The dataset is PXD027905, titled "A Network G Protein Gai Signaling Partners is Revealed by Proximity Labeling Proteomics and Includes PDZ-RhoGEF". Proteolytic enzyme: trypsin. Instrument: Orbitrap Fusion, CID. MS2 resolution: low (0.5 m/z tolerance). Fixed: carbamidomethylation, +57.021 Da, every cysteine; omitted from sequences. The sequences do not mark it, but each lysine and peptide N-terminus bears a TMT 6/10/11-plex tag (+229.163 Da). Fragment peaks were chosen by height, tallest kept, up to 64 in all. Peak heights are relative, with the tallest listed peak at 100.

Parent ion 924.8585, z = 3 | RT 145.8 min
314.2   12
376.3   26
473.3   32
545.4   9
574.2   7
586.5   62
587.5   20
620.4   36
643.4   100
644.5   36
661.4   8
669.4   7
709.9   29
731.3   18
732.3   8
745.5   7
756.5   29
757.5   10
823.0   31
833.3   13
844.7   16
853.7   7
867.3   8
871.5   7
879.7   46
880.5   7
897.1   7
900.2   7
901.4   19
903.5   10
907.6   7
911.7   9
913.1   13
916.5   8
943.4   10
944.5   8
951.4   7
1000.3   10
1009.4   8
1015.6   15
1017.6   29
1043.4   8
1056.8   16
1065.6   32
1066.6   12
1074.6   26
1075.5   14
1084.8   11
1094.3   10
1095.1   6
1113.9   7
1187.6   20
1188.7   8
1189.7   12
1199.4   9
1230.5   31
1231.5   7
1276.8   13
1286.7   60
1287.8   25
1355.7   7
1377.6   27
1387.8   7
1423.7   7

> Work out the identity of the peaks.
y1 +K	376.3
y3 +PL	586.5
y4 +G	643.4
y5 +L	756.5
y6 +D	871.5
y8 +SG	1015.6
b3 +TTI	545.4
b5 +AE	745.5
b8 +TEV	1074.6
b9 +L	1187.6
b10 +V	1286.7
b11 +T	1387.8
b13^2 +QE	823.0
b14^2 +I	879.7
b16^2 +SG	951.4
b17^2 +D	1009.4
b18^2 +L	1065.6
b19^2 +G	1094.3
b21^2 +PL	1199.4
b17-18^2	1000.3
b18-18^2	1056.8
y3 isotope	587.5
y4 isotope	644.5
y5 isotope	757.5
b8 isotope	1075.5
b9 isotope	1188.7
b10 isotope	1287.8

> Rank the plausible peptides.
TTIAETEVLVTQEISGDLGPLK, probability 99%